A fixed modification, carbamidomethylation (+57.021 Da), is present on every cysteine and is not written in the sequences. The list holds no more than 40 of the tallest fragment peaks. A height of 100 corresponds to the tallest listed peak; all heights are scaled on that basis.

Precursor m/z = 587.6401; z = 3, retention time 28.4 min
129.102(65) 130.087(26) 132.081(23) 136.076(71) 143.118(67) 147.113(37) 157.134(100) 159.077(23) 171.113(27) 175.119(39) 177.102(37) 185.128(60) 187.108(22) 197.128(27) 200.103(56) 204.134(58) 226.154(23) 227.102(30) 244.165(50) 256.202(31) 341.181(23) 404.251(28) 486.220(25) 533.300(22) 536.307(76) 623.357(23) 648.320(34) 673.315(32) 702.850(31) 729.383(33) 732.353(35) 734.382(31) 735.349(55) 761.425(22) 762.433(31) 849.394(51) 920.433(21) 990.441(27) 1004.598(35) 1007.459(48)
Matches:
#1 AIAQVGTISANSDETVGK, probability 99%
Modifications: none
Elemental formula: C73H125N21O29
Monoisotopic mass: 1759.8952 Da
Precursor error: +1.9 ppm
Bonds covered: 9 of 17
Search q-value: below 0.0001
Measured neutral mass: 1759.898 Da
Order taken from the database: A1-I2, A3-I8, D13-E14, T15-V16
Assigned peaks: 129.102 [y1-H2O]; 130.087 [y1-NH3]; 147.113 [y1]; 157.134 [a2]; 185.128 [b2]; 187.108 [y2-NH3]; 204.134 [y2]; 404.251 [y4]; 623.357 [b7-H2O]; 648.320 [y6]; 735.349 [y7]; 849.394 [y8]; 920.433 [y9]; 990.441 [y10-NH3]; 1007.459 [y10]

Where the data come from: The sample was digested using trypsin. Instrument and fragmentation method: Q Exactive HF, HCD.